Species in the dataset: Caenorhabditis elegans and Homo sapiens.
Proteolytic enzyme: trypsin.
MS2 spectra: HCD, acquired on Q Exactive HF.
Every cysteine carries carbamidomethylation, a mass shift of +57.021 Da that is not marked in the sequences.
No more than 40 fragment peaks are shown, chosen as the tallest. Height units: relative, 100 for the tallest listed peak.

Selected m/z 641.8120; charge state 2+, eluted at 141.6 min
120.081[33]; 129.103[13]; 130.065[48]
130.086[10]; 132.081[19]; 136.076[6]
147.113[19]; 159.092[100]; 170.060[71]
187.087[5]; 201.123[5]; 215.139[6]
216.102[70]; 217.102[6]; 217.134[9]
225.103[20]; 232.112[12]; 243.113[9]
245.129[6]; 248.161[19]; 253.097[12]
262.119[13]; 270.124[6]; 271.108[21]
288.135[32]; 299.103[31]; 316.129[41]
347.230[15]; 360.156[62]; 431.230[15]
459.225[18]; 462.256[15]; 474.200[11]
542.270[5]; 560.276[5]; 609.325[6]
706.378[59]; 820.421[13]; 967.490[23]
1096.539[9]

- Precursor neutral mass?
  With 1.00728 as the proton mass, (m/z − 1.00728) × 2 = 1281.609 Da.

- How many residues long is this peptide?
  Length: 10 residues.

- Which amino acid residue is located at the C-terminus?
  Lysine, i.e. K.

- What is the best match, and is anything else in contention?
  1. WEFNPFDVTK (firm, 99%)

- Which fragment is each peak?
  m/z 120.08: imm(F)
m/z 129.10: y1-H2O
m/z 130.09: y1-NH3
m/z 147.11: y1
m/z 159.09: imm(W)
m/z 201.12: VT internal
m/z 217.13: PF-CO internal
m/z 245.13: PF internal
m/z 248.16: y2
m/z 262.12: FN internal
m/z 288.14: a2
m/z 316.13: b2
m/z 347.23: y3
m/z 360.16: PFD internal
m/z 459.23: PFDV internal
m/z 462.26: y4
m/z 474.20: NPFD internal
m/z 560.28: PFDVT internal
m/z 609.33: y5
m/z 706.38: y6
m/z 820.42: y7
m/z 967.49: y8
m/z 1096.54: y9

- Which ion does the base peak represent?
  m/z 159.092 = imm(W); the immonium ion of tryptophan.